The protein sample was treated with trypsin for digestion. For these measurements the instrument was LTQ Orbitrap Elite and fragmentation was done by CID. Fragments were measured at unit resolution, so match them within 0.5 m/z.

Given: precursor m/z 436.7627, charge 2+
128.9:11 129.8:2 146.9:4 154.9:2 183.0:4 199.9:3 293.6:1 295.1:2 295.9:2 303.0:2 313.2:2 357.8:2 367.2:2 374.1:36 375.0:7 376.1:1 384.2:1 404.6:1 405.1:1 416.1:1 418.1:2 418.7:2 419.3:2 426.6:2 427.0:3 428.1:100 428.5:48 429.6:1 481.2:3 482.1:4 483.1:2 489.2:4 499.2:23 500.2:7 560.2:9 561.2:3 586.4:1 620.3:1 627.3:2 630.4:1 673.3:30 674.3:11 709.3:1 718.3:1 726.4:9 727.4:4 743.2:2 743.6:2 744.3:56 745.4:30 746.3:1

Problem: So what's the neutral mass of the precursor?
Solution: That works out to 871.511 Da: (m/z − 1.00728) × 2.

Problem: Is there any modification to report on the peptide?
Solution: No.

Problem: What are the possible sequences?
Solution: KALADAGVK [99%]

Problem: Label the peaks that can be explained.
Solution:
128.9 → y1-H2O
146.9 → y1
183.0 → b2-NH3
199.9 → b2
295.1 → b3-H2O
313.2 → b3
374.1 → y4
375.0 → y4 M+1
428.1 → precursor-H2O²⁺
428.5 → precursor-NH3²⁺
481.2 → b5-H2O
482.1 → b5-NH3
483.1 → b5-NH3 M+1
489.2 → y5
499.2 → b5
500.2 → b5 M+1
560.2 → y6
561.2 → y6 M+1
627.3 → b7
673.3 → y7
674.3 → y7 M+1
726.4 → b8
744.3 → y8
745.4 → y8 M+1

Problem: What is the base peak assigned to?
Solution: At m/z 428.1: precursor-H2O²⁺, corresponding to the whole peptide after loss of water.

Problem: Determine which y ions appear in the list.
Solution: y1, y4, y5, y6, y7 and y8.

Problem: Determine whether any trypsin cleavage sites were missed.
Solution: Number missed: 1, directly after K1.

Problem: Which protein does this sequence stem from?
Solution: Peptide ABC transporter substrate-binding protein (A4U53_34035, A0A179BC53, Rhizobium leguminosarum), residues 357 to 365; it is shared, with other genes numbering 6.